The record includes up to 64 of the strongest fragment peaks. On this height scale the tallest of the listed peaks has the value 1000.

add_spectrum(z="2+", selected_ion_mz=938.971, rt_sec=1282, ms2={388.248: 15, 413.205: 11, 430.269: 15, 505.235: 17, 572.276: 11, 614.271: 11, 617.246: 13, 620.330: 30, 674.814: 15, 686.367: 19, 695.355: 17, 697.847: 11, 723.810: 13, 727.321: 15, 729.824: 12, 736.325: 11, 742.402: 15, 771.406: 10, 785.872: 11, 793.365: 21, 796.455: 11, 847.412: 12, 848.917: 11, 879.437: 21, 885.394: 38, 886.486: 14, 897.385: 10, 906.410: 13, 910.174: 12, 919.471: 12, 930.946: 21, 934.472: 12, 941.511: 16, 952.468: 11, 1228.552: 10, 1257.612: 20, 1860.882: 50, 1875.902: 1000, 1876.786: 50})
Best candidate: C(+39.99)LLLHPAGHAEPAAGSHR, probability 0.35
Measured neutral mass: 1875.927 Da
Fragment assignments: 620.330 is b5, 1257.612 is y13, 695.355 is y7, 572.276 is y12-NH3++, 697.847 is y14++

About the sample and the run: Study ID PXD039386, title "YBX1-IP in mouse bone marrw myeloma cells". The sample analysed here came from Mus musculus. Sample details: material: bone marrow myeloma cells; treatment: immunoprecipitation with anti-YBX1 antibody; extract: YBX1 immunoprecipitate, in-gel trypsin digest. Proteolysis was carried out with trypsin. Fragmentation was carried out by CID, with Q Exactive HF as the instrument.